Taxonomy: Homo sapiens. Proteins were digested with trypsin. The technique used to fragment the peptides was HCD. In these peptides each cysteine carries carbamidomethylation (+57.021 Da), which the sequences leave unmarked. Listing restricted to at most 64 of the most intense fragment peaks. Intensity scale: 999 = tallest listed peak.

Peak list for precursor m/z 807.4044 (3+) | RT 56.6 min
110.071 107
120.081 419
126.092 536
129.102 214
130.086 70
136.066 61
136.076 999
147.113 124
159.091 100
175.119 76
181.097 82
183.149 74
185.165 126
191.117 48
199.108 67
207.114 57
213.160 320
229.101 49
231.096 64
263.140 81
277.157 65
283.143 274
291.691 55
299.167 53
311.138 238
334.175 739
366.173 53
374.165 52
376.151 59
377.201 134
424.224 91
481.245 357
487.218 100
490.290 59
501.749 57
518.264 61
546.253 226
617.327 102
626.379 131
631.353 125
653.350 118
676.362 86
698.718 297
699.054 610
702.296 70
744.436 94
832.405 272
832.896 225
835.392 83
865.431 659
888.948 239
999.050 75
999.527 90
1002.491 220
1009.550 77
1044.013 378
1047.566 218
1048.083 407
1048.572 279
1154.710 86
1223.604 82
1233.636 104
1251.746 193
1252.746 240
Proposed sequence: (ac)-YKFYLAFENSLHPDYITEK, probable, 90%
Mods: acetylation on the N-terminus; Formula: C116H162N24O33; Calculated mass: 2419.1736 Da; Error: +7.3 ppm
Peak identities:
- 136.076: immonium Y
- 334.175: b2
- 865.431: y7
- 120.081: immonium F
- 1044.013: y17++
- 481.245: b3
- 283.143: int FY-CO
- 832.405: y14++
- 888.948: y15++
- 311.138: int FY
- 1002.491: y8
- 129.102: y1-H2O
- 377.201: y3
- 147.113: y1
- 653.350: y5
- 110.071: immonium H
- 424.224: int FYL
- 130.086: y1-NH3
- 277.157: int YL
- 231.096: int TE
- 490.290: y4
- 376.151: int PDY
- 501.749: y8++